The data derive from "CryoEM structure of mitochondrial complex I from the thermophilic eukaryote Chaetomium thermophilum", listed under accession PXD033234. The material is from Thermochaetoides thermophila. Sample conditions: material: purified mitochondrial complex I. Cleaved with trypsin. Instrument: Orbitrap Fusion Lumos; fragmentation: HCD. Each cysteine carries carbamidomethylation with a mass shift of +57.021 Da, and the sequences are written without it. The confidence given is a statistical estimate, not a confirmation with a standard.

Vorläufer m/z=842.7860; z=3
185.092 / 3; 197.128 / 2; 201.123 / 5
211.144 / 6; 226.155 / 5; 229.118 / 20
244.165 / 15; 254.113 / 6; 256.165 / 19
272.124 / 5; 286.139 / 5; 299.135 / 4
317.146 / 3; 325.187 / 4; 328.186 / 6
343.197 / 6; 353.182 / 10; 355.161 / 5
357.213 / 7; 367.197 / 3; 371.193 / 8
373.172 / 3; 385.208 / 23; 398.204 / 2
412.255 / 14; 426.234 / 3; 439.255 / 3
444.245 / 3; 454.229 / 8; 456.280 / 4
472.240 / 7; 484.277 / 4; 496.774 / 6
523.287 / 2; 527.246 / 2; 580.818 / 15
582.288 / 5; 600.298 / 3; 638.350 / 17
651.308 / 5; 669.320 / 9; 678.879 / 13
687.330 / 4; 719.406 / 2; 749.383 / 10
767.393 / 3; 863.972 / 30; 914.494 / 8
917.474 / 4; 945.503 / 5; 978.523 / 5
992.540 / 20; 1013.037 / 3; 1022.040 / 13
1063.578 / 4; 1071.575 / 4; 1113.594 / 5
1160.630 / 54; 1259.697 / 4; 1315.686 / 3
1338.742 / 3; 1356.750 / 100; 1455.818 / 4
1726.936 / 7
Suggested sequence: GVVEVSGATPSSVPVPAPKEPEPAPK
How sure: confident
Competing matches: none
PTMs: none; Monoisotopic mass: 2525.3377 Da; Mass error: -0.6 ppm; Share of listed intensity explained: 82%; Backbone bonds with an ion: 16 of 25; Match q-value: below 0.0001; Protein: Coronin (CTHT_0070970, G0SFI7); Precursor neutral mass: 2525.336 Da
What each peak is:
185.092 / 3 (int PS); 197.128 / 2 (int VP); 201.123 / 5 (int VE-CO)
211.144 / 6 (unassigned); 226.155 / 5 (y2-H2O); 229.118 / 20 (int VE)
244.165 / 15 (y2); 254.113 / 6 (int PSS-H2O); 256.165 / 19 (b3)
272.124 / 5 (int PSS); 286.139 / 5 (int TPS); 299.135 / 4 (unassigned)
317.146 / 3 (int SGAT); 325.187 / 4 (unassigned); 328.186 / 6 (int VVE)
343.197 / 6 (unassigned); 353.182 / 10 (unassigned); 355.161 / 5 (unassigned)
357.213 / 7 (a4); 367.197 / 3 (b4-H2O); 371.193 / 8 (int PSSV)
373.172 / 3 (int EVSG); 385.208 / 23 (b4); 398.204 / 2 (unassigned)
412.255 / 14 (y4); 426.234 / 3 (int APKE); 439.255 / 3 (unassigned)
444.245 / 3 (unassigned); 454.229 / 8 (unassigned); 456.280 / 4 (a5)
472.240 / 7 (unassigned); 484.277 / 4 (b5); 496.774 / 6 (y9++)
523.287 / 2 (y5-H2O); 527.246 / 2 (unassigned); 580.818 / 15 (y11++)
582.288 / 5 (unassigned); 600.298 / 3 (unassigned); 638.350 / 17 (y6)
651.308 / 5 (unassigned); 669.320 / 9 (unassigned); 678.879 / 13 (y13++)
687.330 / 4 (unassigned); 719.406 / 2 (y14-H2O++); 749.383 / 10 (y7-H2O)
767.393 / 3 (y7); 863.972 / 30 (y17++); 914.494 / 8 (y18++)
917.474 / 4 (unassigned); 945.503 / 5 (unassigned); 978.523 / 5 (y20++)
992.540 / 20 (y9); 1013.037 / 3 (y21-H2O++); 1022.040 / 13 (y21++)
1063.578 / 4 (y10); 1071.575 / 4 (y22++); 1113.594 / 5 (unassigned)
1160.630 / 54 (y11); 1259.697 / 4 (y12); 1315.686 / 3 (unassigned)
1338.742 / 3 (y13-H2O); 1356.750 / 100 (y13); 1455.818 / 4 (y14)
1726.936 / 7 (y17)